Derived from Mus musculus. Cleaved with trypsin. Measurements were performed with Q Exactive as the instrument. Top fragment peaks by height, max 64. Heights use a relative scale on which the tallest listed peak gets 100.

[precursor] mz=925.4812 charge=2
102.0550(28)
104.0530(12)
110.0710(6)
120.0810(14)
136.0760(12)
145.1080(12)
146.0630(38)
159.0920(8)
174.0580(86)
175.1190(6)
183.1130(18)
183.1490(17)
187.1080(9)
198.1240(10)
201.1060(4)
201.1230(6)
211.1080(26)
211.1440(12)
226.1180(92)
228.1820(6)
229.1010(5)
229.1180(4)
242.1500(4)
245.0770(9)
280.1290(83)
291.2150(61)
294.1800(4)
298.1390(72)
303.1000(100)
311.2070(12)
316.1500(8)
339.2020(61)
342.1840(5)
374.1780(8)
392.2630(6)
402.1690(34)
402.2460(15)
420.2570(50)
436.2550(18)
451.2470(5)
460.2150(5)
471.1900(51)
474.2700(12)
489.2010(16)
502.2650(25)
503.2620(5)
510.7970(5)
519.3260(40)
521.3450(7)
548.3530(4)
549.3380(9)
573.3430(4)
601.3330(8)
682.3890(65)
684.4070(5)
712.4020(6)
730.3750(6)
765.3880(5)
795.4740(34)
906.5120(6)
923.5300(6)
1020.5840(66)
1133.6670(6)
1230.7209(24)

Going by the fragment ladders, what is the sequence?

Precursor m/z 925.4812 at 2+ works out to 1848.948 Da neutral mass.

y series | from C-terminus | start H2O + H+ (19.018):
y1 291.2150: +272.1972 = K(+144.10)
y2 420.2570: +129.0420 = E
y3 519.3260: +99.0690 = V
y4 682.3890: +163.0630 = Y
y5 795.4740: +113.0850 = L/I
y6 923.5300: +128.0560 = Q
y7 1020.5840: +97.0540 = P
y8 1133.6670: +113.0830 = L/I
y9 1230.7209: +97.0539 = P
Spacing between the final y ion and MH+: 619.23 = a gap of unknown composition

From the N-terminus, the b series, with one proton (1.007) as its origin:
b1 174.0580: +173.0507 = M with the terminal +42.01
b2 303.1000: +129.0420 = E
b3 402.1690: +99.0690 = V
b4 489.2010: +87.0320 = S

Across the two ladders, b 489.2010 to the complement of y 1230.7209: 131.04 = M

We match the spectrum to [Acetyl]-MEVSMPLPQIYVEK[iTRAQ4plex], calculated mass 1848.949 Da. These steps cannot tell L from I.

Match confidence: 99%
Annotation: b2 (303.1000); internal-PQ (226.1180); b1 (174.0580); internal-EVS-H2O (298.1390); y7 (1020.5840); y4 (682.3890); internal-LPQ (339.2020); y1 (291.2150); b4-H2O (471.1900); y2 (420.2570); y3 (519.3260); a1 (146.0630); y5 (795.4740); b3 (402.1690); imm(E) (102.0550); internal-EV-H2O (211.1080); internal-PQIY (502.2650); y9 (1230.7209); internal-PLPQ (436.2550); internal-PL-CO (183.1490); b4 (489.2010); y2-H2O (402.2460); imm(Y) (136.0760); internal-PL (211.1440); cleaved tag (145.1080); imm(M) (104.0530); internal-PQ-CO (198.1240); internal-PLPQI (549.3380); internal-VS (187.1080); internal-PQIYV (601.3330); a3 (374.1780); internal-EVS (316.1500); internal-PQIYVE (730.3750); y6 (923.5300); internal-EV-CO (201.1230); internal-PLPQIY (712.4020); y8 (1133.6670); y6-NH3 (906.5120); internal-MP (229.1010); internal-MPL (342.1840); y7^2 (510.7970); internal-MP-CO (201.1060); internal-EV (229.1180); internal-QI (242.1500)